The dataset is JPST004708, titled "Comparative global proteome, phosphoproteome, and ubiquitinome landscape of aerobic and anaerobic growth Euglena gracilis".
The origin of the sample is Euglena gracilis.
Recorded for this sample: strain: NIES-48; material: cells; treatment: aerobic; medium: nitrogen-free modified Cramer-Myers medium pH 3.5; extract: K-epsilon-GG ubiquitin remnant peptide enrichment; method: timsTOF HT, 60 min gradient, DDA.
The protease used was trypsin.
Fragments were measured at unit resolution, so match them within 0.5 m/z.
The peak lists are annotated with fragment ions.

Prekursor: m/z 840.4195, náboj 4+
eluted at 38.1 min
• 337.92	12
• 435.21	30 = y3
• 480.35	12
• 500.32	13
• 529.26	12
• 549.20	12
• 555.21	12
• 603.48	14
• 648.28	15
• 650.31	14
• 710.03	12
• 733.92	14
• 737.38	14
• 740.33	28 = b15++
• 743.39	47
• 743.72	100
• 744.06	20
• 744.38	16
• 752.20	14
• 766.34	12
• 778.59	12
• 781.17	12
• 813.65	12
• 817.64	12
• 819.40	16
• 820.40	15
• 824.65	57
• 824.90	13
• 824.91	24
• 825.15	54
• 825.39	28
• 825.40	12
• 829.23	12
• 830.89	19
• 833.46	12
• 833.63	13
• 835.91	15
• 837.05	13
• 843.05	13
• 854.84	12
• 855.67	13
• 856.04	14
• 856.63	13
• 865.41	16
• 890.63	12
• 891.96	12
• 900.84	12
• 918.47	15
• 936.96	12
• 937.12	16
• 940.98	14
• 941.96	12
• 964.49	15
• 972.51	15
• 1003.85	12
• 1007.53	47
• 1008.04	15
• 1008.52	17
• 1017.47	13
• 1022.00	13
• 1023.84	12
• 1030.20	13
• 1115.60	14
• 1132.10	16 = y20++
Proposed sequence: M(ox)SGGDHLHSGTVVGKLEGEREVTLGFVDLM(ox)R, probability 90%
Modifications: oxidation on M1 and oxidation on M30
Calculated monoisotopic mass: 3357.6446 Da
Share of listed intensity explained: 6%
Observed mass: 3357.649 Da
Order not shown by the fragments: M1-T11, V12-K15, L16-D28, L29-R31